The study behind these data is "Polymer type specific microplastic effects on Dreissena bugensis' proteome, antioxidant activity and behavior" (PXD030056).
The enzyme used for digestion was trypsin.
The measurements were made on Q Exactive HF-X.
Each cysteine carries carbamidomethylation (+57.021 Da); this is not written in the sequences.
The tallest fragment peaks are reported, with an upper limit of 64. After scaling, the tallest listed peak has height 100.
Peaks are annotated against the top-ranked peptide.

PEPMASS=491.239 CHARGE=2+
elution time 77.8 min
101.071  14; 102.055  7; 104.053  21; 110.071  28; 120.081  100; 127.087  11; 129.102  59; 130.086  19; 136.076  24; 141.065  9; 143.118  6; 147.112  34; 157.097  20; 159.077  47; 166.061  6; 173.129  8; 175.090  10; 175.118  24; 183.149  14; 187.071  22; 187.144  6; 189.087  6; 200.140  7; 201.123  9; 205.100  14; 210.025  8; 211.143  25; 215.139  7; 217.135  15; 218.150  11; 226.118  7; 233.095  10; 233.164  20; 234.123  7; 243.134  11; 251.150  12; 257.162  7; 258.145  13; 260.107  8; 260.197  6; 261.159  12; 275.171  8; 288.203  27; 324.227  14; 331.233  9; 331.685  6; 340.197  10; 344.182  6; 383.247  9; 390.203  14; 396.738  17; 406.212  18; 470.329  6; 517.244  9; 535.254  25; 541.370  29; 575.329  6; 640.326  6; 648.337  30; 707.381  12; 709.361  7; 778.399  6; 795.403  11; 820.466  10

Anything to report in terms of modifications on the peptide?
No, nothing to report.

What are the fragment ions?
imm(Q) = 101.071, imm(E) = 102.055, imm(M) = 104.053, imm(F) = 120.081, y1-H2O = 129.102, y1-NH3 = 130.086, y1 = 147.112, a2 = 159.077, b2 = 187.071, y2-H2O = 257.162, y2-NH3 = 258.145, y2 = 275.171, internal-FLE = 390.203, y3 = 406.212, y4-H2O = 517.244, y4 = 535.254, y5 = 648.337, y6 = 795.403

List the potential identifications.
* DAFLEMQK (0.99)

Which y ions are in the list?
y1, y2, y3, y4, y5 and y6.

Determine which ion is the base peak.
That's imm(F) at m/z 120.081, in other words the immonium ion of phenylalanine.